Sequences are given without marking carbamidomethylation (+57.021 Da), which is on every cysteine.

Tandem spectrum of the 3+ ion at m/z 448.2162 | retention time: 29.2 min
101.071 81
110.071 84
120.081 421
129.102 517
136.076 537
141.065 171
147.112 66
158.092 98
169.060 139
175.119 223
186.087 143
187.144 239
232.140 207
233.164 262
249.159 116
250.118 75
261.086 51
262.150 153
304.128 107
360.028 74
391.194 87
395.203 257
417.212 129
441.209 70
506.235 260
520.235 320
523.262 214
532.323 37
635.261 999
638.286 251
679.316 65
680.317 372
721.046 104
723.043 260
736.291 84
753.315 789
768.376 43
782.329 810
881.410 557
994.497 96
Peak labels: 175.119 y1 +R; 232.140 y2 +G; 395.203 y3 +Y; 523.262 y4 +Q; 638.286 y5 +D; 753.315 y6 +D; 881.410 y7 +K; 441.209 y7++; 994.497 y8 +L; 186.087 b2 +AN; 506.235 y4-NH3; 736.291 y6-NH3; 169.060 b2-NH3; 158.092 a2; 101.071 imm. Q; 136.076 imm. Y
Likeliest peptide: ANYLKDDQYGR
Conf.: 99%
Modified residues: none
Formula: C58H87N17O20
Precursor error: -3.4 ppm
Explained intensity: 42%
Measured neutral mass: 1341.627 Da
Likely interfering peptide: IFDEESR, charge 2, m/z 448.21; its peaks: 262.150 y2; 391.194 y3; 520.235 y4; 635.261 y5; 782.329 y6

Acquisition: Species sampled: Schistosoma mansoni. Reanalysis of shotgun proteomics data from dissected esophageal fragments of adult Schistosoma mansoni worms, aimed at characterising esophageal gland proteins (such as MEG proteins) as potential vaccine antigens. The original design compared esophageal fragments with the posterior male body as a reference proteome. Conditions of this sample: material: esophageal fragment of adult worm; time: adult, 45 days after mouse infection. Peptides were generated by digestion with trypsin. Analysis was carried out on Q Exactive HF.